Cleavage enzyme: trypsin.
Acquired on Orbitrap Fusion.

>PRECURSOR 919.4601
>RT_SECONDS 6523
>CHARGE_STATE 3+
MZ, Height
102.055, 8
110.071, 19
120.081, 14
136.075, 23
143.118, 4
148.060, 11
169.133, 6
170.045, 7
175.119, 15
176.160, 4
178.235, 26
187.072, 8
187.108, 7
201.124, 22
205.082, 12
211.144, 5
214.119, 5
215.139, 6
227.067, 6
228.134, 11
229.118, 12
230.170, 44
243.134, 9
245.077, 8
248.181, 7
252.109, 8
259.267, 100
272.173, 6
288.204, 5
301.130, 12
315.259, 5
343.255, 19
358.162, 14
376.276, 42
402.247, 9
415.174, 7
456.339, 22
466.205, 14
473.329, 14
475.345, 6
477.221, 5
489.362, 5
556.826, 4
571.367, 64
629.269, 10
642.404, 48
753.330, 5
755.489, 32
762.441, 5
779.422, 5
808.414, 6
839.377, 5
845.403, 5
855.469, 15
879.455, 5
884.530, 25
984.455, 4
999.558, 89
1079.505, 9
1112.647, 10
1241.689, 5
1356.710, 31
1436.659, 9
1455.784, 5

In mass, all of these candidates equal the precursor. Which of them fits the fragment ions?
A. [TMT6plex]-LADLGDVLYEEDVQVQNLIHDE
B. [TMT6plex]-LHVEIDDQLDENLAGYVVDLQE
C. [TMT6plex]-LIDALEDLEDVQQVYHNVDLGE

Best fit: C
Count the b and y ions that match: 3 for A, 2 for B and 13 for C.

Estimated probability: 0.90
Ion assignments:
b7	999.558
b3	571.367
b4	642.404
cleaved tag	230.170
b5	755.489
b10	1356.710
b6	884.530
imm Y	136.075
b2	456.339
int ID-CO	201.124
imm H	110.071
b1	343.255
int LED	358.162
int HNVD	466.205
int ID	229.118
int YH	301.130
y2	205.082
y1	148.060
int VQ	228.134
b8	1112.647
int LE	243.134
int HN	252.109
y2-H2O	187.072
imm E	102.055
int ED	245.077
int YHN	415.174
int ED-H2O	227.067
int LE-CO	215.139
a1	315.259
b9	1241.689
b11	1455.784
int NV	214.119